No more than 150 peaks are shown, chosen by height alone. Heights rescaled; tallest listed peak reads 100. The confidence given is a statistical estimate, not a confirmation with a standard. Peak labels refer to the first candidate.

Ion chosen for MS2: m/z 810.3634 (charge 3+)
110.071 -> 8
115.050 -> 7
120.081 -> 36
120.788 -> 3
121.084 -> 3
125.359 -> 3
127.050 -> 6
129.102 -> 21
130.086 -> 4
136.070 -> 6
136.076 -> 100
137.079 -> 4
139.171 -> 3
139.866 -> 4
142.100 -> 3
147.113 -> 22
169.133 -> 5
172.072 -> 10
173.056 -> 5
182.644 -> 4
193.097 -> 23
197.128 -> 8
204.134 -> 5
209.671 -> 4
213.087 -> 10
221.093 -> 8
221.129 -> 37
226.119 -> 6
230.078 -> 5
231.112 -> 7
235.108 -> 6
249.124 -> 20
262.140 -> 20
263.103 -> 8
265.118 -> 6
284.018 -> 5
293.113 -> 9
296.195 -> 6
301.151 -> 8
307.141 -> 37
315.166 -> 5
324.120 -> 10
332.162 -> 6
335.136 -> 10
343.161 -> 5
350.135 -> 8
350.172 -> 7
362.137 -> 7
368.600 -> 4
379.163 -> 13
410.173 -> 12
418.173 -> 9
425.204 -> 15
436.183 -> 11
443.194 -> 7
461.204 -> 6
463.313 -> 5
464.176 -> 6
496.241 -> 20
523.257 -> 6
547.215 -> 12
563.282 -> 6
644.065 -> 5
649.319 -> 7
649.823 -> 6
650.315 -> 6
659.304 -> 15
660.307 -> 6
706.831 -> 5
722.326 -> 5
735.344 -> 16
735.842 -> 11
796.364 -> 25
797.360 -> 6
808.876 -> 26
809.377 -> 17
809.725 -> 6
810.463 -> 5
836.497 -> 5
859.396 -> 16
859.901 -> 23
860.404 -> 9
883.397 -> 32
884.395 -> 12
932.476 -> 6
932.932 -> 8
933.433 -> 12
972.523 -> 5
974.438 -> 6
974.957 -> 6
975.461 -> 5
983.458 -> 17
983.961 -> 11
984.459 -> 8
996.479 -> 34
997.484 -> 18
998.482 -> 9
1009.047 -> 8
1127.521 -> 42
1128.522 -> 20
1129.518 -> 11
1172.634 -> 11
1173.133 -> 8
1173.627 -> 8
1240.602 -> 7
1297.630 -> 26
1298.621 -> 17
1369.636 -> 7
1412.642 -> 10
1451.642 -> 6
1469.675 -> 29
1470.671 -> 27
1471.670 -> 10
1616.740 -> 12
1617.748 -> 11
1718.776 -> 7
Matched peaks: 147.113 y1 +K, 262.140 y2 +D, 425.204 y3 +Y, 496.241 y4 +A, 659.304 y5 +Y, 796.364 y6 +H, 883.397 y7 +S, 996.479 y8 +L, 1127.521 y9 +M, 1240.602 y10 +L, 1297.630 y11 +G, 649.319 y11++, 1412.642 y12 +D, 706.831 y12++, 1469.675 y13 +G, 735.344 y13++, 1616.740 y14 +F, 859.396 y15++ +T, 932.932 y16++ +F, 983.458 y17++ +T, 115.050 b2 +GG, 172.072 b3 +G, 335.136 b4 +Y, 464.176 b5 +E, 129.102 y1-H2O, 130.086 y1-NH3, 547.215 b6-H2O, 307.141 a4, 436.183 a5, 173.056 GD internal, 193.097 GY-CO internal, 221.093 GY internal, 221.129 TF-CO internal, 230.078 GDG internal, 231.112 TF-H2O internal, 235.108 YA internal, 249.124 TF internal, 265.118 YE-CO internal, 293.113 YE internal, 332.162 MLS internal, 343.161 GDGL internal, 350.135 GYE internal, 350.172 TFT internal, 110.071 immonium H, 120.081 immonium F, 136.076 immonium Y, 121.084 immonium F isotope, 137.079 immonium Y isotope, 649.823 y11++ isotope, 660.307 y5 isotope, 735.842 y13++ isotope, 859.901 y15++ isotope, 860.404 y15++ 2nd isotope, 884.395 y7 isotope, 933.433 y16++ isotope, 983.961 y17++ isotope, 984.459 y17++ 2nd isotope, 997.484 y8 isotope, 998.482 y8 2nd isotope, 1128.522 y9 isotope, 1129.518 y9 2nd isotope, 1470.671 y13 isotope, 1471.670 y13 2nd isotope, 1617.748 y14 isotope
Ranking:
- GGGYETFTFGDGLMLSHYAYDK | confident, 99%
Elemental formula: C111H153N25O35S; Theoretical neutral mass: 2428.0682 Da; Precursor mass error: +0.1 ppm; Bonds covered: 20 of 21

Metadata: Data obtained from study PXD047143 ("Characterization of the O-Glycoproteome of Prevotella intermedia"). Species: Prevotella intermedia ATCC 25611 = DSM 20706. Proteolytic enzyme: trypsin. Analysis was carried out on Orbitrap Fusion Lumos.